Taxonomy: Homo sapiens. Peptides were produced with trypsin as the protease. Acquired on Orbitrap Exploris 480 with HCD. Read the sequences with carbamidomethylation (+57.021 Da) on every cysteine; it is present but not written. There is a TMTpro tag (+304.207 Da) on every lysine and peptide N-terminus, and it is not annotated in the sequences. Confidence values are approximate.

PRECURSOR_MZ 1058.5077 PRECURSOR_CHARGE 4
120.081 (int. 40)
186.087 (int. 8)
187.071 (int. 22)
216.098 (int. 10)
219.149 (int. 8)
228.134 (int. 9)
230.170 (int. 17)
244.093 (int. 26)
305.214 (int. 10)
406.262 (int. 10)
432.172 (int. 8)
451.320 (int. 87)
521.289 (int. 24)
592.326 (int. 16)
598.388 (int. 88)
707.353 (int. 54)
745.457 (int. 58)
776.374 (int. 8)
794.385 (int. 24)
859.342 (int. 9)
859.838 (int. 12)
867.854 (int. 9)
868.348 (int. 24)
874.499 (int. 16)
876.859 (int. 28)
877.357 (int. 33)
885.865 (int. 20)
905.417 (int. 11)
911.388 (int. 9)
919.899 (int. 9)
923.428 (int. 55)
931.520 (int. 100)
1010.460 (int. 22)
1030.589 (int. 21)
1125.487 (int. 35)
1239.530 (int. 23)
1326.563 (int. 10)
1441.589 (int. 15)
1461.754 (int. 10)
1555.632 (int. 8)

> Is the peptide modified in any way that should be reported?
Nope.

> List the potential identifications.
TDADSESDNSDNNTIFVQGLGEGVSTDQVGEFFK
Confidence: confident, 99%

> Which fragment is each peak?
451.32	y_1+
598.39	y_2+
745.46	y_3+
874.50	y_4+
931.52	y_5+
1030.59	y_6+
1461.75	y_10+
406.26	b_1+
521.29	b_2+
592.33	b_3+
707.35	b_4+
794.39	b_5+
923.43	b_6+
1010.46	b_7+
1125.49	b_8+
1239.53	b_9+
1326.56	b_10+
1441.59	b_11+
1555.63	b_12+
776.37	b_5-H2O+
905.42	b_6-H2O+
186.09	int(QG)
187.07	int(DA)
216.10	int(NT)
228.13	int(VQ)
244.09	int(DQ)
432.17	int(STDQ)
120.08	F immonium
305.21	intact tag

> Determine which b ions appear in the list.
b1, b2, b3, b4, b5, b6, b7, b8, b9, b10, b11 and b12.

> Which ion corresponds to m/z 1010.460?
The peak at m/z 1010.460 is assigned to b_7+, which represents the first 7 residues (TDADSES), charge 1+.